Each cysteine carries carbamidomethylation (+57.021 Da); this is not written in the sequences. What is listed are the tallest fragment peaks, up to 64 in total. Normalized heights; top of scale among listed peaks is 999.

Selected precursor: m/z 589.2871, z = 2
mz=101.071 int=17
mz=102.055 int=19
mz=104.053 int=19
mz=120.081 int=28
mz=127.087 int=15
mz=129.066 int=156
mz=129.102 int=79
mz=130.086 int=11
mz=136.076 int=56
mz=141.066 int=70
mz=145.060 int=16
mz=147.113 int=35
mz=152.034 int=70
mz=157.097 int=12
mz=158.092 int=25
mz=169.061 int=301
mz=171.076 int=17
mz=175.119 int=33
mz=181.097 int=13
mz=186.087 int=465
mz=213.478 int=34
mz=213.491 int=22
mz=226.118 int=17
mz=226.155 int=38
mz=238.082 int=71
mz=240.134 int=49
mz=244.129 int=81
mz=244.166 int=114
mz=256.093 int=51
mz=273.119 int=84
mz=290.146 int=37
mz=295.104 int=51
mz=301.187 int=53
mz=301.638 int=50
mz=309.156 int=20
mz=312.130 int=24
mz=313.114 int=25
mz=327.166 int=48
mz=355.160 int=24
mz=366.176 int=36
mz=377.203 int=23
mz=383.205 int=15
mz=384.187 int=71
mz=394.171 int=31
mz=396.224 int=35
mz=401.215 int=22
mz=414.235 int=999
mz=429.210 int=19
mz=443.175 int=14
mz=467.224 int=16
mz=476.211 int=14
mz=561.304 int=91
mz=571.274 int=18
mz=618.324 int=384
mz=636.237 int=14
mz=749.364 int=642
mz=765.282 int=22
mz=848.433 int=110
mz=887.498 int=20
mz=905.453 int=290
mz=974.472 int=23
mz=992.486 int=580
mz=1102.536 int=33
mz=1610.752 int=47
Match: GQSGVMGFP[Oxidation]GPK (0.99)
Chemical formula: C51H80N14O16S
Mass error: -0.1 ppm
Matched intensity: 80%
Backbone bonds with an ion: 10 of 11
Annotated peaks: 147.113 -> y1, 244.166 -> y2, 301.187 -> y3, 414.235 -> y4, 561.304 -> y5, 618.324 -> y6, 749.364 -> y7, 848.433 -> y8, 905.453 -> y9, 992.486 -> y10, 186.087 -> b2, 273.119 -> b3, 429.210 -> b5, 129.102 -> y1-H2O, 130.086 -> y1-NH3, 226.155 -> y2-H2O, 396.224 -> y4-H2O, 974.472 -> y10-H2O, 1102.536 -> y11-H2O, 169.061 -> b2-NH3, 256.093 -> b3-NH3, 312.130 -> b4-H2O, 313.114 -> b4-NH3, 158.092 -> a2, 401.215 -> a5, 145.060 -> int(SG), 157.097 -> int(GV), 171.076 -> int(P[Oxidation]G), 226.118 -> int(SGV-H2O), 244.129 -> int(SGV), 101.071 -> imm. Q, 104.053 -> imm. M, 120.081 -> imm. F

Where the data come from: Organism: Xenopus laevis. Sample conditions: material: calvaria bone (frontoparietal); time: stage NF60 (metamorphic tadpole). The digesting enzyme was trypsin. The instrument used was Q Exactive HF-X. Peaks come from MaxQuant's processed lists, in which most multiply charged fragments are given as 1+.